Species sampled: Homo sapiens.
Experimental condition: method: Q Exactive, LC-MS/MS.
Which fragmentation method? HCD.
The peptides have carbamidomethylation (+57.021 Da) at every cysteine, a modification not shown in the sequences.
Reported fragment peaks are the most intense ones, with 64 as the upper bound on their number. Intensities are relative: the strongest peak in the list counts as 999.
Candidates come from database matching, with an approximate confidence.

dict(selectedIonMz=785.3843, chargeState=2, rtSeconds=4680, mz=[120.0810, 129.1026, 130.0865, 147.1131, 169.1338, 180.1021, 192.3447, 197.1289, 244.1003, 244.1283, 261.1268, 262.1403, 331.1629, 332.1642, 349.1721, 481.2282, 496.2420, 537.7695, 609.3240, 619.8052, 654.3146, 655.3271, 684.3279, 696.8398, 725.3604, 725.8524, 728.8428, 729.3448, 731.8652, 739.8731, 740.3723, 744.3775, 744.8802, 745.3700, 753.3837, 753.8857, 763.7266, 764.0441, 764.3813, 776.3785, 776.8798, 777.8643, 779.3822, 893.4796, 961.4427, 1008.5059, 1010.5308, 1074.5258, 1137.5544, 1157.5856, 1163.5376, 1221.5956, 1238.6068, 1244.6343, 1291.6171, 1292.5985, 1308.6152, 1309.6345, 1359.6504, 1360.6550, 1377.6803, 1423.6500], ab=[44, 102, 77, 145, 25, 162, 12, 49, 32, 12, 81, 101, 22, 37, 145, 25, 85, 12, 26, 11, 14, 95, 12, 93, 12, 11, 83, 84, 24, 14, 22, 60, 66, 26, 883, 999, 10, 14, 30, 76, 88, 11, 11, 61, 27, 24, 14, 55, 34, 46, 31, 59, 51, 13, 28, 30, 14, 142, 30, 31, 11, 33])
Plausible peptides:
1. IM[Oxidation]ATEDRQLFSDK [99%]
Mods: oxidation on M2 | Chemical formula: C66H108N18O24S | Monoisotopic mass: 1568.7505 Da | Share of listed intensity explained: 85% | Bonds covered: 11 of 12 | Precursor neutral mass: 1568.754 Da | Order not fixed by the main ion series: R7-Q8
Fragment annotation: 147.11 [y1], 262.14 [y2], 349.17 [y3], 496.24 [y4], 609.32 [y5], 893.48 [y7], 1008.51 [y8], 1137.55 [y9], 1238.61 [y10], 619.81 [y10++], 1309.63 [y11], 655.33 [y11++], 728.84 [y12++], 261.13 [b2], 332.16 [b3], 961.44 [b8], 481.23 [b8++], 1074.53 [b9], 537.77 [b9++], 1221.60 [b10], 1308.62 [b11], 1423.65 [b12], 129.10 [y1-H2O], 130.09 [y1-NH3], 244.13 [y2-H2O], 331.16 [y3-H2O], 1292.60 [y11-NH3], 696.84 [y12-CH4SO++], 197.13 [b2-CH4SO], 1010.53 [b9-CH4SO], 1244.63 [b11-CH4SO], 1359.65 [b12-CH4SO], 753.38 [precursor-CH4SO++], 776.38 [precursor-H2O++], 776.88 [precursor-NH3++], 120.08 [immonium F], 729.34 [y12++ iso1], 753.89 [precursor-CH4SO++ iso1], 1360.66 [b12-CH4SO iso1]